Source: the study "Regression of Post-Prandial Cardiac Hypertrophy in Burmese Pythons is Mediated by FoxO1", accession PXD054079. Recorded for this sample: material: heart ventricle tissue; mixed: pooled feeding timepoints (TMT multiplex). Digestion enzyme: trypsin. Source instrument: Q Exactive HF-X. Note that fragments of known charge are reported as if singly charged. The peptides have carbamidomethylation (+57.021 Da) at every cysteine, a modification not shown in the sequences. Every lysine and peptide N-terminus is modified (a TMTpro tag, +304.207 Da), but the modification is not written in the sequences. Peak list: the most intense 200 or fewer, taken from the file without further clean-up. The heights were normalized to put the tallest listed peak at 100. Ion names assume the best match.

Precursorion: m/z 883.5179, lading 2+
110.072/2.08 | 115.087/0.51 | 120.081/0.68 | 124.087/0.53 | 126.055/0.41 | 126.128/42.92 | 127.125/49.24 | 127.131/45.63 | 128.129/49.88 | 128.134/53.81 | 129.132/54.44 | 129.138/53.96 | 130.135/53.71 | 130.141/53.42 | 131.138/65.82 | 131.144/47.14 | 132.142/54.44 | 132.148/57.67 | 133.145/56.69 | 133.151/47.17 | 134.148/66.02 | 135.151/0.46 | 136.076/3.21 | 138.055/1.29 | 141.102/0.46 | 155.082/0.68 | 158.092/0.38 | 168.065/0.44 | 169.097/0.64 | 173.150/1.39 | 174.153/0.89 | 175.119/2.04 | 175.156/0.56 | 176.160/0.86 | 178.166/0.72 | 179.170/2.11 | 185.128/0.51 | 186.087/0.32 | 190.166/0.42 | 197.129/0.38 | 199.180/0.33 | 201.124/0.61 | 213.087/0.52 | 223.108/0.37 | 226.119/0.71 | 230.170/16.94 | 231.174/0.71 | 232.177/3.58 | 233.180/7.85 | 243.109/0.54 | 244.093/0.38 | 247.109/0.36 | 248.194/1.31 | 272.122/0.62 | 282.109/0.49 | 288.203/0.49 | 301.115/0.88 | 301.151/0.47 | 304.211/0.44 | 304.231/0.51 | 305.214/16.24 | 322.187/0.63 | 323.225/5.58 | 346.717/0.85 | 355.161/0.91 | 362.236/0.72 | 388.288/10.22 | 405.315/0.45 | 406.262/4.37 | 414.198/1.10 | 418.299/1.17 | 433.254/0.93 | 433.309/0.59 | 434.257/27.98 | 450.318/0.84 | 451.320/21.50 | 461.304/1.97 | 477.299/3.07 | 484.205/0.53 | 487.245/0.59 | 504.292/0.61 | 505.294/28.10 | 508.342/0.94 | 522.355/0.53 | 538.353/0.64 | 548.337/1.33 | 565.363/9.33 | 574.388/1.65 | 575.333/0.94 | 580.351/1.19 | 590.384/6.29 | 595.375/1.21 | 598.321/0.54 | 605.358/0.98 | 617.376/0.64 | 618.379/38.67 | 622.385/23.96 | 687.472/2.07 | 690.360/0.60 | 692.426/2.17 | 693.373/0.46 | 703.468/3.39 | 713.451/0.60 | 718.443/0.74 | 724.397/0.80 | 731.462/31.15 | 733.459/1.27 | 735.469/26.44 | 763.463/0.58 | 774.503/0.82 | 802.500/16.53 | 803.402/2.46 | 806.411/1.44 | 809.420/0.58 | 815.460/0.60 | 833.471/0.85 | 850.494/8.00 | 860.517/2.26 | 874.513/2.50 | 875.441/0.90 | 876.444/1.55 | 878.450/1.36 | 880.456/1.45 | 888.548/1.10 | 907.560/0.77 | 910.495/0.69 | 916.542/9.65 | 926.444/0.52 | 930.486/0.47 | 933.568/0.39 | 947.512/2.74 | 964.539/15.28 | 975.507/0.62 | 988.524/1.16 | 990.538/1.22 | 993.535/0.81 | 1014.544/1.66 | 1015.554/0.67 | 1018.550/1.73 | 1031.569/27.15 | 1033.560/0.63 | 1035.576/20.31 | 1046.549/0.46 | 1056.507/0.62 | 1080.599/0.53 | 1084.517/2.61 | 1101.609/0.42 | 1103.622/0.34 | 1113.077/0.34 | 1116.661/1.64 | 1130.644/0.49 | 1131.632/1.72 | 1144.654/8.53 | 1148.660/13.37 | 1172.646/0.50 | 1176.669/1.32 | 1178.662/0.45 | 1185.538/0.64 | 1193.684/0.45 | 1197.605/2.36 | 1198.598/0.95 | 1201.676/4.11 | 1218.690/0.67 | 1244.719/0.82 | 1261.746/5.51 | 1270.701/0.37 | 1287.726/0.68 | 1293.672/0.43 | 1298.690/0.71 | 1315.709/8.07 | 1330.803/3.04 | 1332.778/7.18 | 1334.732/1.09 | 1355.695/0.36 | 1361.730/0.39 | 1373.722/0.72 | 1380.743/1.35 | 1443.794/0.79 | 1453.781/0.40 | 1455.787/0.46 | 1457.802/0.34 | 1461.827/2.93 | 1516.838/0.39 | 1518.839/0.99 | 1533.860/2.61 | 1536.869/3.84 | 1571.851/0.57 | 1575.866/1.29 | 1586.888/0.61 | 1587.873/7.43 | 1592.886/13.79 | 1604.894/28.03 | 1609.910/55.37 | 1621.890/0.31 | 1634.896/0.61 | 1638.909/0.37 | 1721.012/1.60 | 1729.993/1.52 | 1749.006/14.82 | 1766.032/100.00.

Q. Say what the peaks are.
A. 126.128 reporter ion; 127.125 reporter ion; 127.131 reporter ion; 128.129 reporter ion; 128.134 reporter ion; 129.132 reporter ion; 129.138 reporter ion; 130.135 reporter ion; 130.141 reporter ion; 131.138 reporter ion; 131.144 reporter ion; 132.142 reporter ion; 132.148 reporter ion; 133.145 reporter ion; 133.151 reporter ion; 134.148 reporter ion; 135.151 reporter ion; 158.092 internal-AN-CO; 185.128 internal-AL; 186.087 internal-AN; 301.115 internal-AND; 305.214 cleaved tag; 406.262 a1; 414.198 internal-LAND; 433.309 y1-H2O; 434.257 b1; 451.320 y1; 477.299 a2; 505.294 b2; 548.337 y2-NH3; 565.363 y2; 590.384 a3; 605.358 y3-NH3; 618.379 b3; 622.385 y3; 703.468 a4; 713.451 b4-H2O; 718.443 y4-NH3; 731.462 b4; 735.469 y4; 774.503 a5; 802.500 b5; 833.471 y5-NH3; 850.494 y5; 874.513 parent-H2O^2; 888.548 a6; 916.542 b6; 947.512 y6-NH3; 964.539 y6; 1014.544 b7-NH3; 1015.554 b7-NH3 M+1; 1018.550 y7-NH3; 1031.569 b7; 1035.576 y7; 1116.661 a8; 1130.644 y8-H2O; 1131.632 y8-NH3; 1144.654 b8; 1148.660 y8; 1201.676 b9; 1244.719 y9-NH3; 1261.746 y9; 1287.726 a10; 1298.690 b10-NH3; 1315.709 b10; 1332.778 y10; 1766.032 parent

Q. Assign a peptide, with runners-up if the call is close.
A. EALLANDLGNK (near certain, 99%)